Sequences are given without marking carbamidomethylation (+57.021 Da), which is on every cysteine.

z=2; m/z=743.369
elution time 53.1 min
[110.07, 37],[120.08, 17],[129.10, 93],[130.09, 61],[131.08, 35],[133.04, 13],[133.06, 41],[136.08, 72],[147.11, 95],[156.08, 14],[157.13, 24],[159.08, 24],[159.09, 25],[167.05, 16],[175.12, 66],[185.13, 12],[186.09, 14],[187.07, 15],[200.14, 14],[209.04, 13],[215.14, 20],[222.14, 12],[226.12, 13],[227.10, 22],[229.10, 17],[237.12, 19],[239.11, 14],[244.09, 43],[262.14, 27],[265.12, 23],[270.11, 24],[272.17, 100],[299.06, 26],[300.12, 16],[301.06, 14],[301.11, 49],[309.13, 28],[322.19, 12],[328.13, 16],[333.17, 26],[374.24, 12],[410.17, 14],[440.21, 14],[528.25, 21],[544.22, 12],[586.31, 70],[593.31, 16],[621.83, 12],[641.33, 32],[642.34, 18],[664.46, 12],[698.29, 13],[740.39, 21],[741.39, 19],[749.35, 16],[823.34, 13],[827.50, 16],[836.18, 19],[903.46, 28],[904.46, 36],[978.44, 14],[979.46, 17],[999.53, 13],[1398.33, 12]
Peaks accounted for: 147.11 = y1, 374.24 = y3, 586.31 = y5, 827.50 = y7, 593.31 = y10^2, 621.83 = y11^2, 244.09 = b2, 301.11 = b3, 544.22 = b5, 129.10 = y1-18, 130.09 = y1-17, 979.46 = b9-18, 440.21 = internal LPDN, 159.09 = imm. W
Proposed peptide: DQGWGDKLPDNLK - high, 99%
Chemical formula: C65H100N18O22; Calculated monoisotopic mass: 1484.7260 Da; Bonds covered: 7 of 12; Source protein: Hemoglobin-like protein HbN (Modular protein) (Modular protein) (NITMOv2_4131, A0A0K2GHS1); Residues: 245-257

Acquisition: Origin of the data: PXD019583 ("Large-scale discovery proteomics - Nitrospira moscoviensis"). Derived from Nitrospira moscoviensis. Conditions of this sample: run type: fraction series; strain: M-1; genome: NZ_CP011801.1; material: cells; medium: NOB mineral salts medium with nitrite; setting: membrane bioreactor, steady state; extract: soluble protein fraction, high pH reversed-phase fractionated; fraction: high pH fraction 3. Enzymatic digestion was performed using trypsin. What were the spectra measured on? Q Exactive.